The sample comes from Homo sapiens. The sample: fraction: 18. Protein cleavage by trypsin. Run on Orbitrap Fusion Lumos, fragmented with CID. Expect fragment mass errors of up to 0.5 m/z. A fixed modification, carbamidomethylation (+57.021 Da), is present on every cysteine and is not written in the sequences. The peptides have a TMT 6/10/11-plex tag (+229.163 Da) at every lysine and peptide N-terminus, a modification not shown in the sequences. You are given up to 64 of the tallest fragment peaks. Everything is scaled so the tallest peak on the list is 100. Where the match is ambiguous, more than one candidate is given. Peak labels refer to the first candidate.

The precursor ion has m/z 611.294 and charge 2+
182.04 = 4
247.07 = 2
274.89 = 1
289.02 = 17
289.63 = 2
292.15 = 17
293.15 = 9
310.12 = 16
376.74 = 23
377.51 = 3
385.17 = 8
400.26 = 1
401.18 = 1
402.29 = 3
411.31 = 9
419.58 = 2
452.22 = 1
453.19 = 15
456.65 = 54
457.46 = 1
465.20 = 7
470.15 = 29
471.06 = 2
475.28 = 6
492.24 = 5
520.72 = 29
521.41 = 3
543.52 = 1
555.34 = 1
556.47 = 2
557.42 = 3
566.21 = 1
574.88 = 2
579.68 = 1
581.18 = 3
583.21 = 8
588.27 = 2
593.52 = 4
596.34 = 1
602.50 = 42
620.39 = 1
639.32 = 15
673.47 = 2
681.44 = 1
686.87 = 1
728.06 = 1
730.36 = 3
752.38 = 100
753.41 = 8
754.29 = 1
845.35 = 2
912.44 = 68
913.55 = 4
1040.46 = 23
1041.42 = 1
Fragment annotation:
182.04	y(1) +Y
310.12	y(2) +Q
470.15	y(3) +C
583.21	y(4) +L
730.36	y(5) +F
492.24	b(2) +FD
639.32	b(3) +F
752.38	b(4) +L
912.44	b(5) +C
1040.46	b(6) +Q
292.15	y(2)-H2O
453.19	y(3)-NH3
475.28	b(2)-NH3
602.50	parent-H2O++
471.06	y(3) isotope
753.41	b(4) isotope
913.55	b(5) isotope
1041.42	b(6) isotope
Candidate sequences:
- FDFLCQY (99%)
Calculated monoisotopic mass: 1220.5739 Da; Bonds covered: 5 of 6; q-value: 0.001; From protein: Obg-like ATPase 1 (OLA1, Q9NTK5); Position in protein: 71-77; Organism: Homo sapiens; Measured neutral mass: 1220.573 Da; Specificity: one end was not made by the enzyme; Stretches of unproven order: F1-D2